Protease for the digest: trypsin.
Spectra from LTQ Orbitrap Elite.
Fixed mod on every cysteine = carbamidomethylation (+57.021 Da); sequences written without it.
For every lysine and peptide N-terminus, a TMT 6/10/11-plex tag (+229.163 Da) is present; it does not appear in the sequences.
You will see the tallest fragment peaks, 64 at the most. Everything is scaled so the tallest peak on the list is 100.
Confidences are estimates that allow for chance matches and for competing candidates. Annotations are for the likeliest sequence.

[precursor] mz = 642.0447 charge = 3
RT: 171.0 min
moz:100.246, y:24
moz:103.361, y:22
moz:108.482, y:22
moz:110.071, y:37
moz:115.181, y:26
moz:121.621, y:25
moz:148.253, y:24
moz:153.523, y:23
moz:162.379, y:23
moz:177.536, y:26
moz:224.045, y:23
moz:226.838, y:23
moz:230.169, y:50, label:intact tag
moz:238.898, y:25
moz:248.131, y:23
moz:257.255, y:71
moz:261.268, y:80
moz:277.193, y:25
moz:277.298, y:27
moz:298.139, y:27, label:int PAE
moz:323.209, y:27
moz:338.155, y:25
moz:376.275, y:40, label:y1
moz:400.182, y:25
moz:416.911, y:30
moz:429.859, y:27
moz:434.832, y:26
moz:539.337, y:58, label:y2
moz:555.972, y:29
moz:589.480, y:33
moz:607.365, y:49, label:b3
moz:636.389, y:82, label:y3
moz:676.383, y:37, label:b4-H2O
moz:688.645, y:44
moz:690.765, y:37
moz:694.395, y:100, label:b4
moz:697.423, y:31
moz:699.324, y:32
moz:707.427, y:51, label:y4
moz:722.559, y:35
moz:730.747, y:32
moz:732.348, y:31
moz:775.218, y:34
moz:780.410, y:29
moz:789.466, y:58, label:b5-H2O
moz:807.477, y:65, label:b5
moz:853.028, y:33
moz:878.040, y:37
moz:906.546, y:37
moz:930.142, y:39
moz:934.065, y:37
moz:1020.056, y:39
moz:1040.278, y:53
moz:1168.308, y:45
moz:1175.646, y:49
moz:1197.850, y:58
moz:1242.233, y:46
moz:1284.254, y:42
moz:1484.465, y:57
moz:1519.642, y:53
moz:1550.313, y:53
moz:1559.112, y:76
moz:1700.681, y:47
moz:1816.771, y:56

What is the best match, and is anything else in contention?
* TYLSLPAEIAPYK (confidence 99%)

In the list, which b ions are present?
b3, b4 and b5.

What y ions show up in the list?
y1, y2, y3 and y4.

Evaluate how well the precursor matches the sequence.
Calculation gives m/z 642.0447, hence an error of 0.0 ppm.

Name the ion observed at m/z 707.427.
m/z 707.427 is assigned as y4, that is, the last 4 residues (APYK), charge 1+.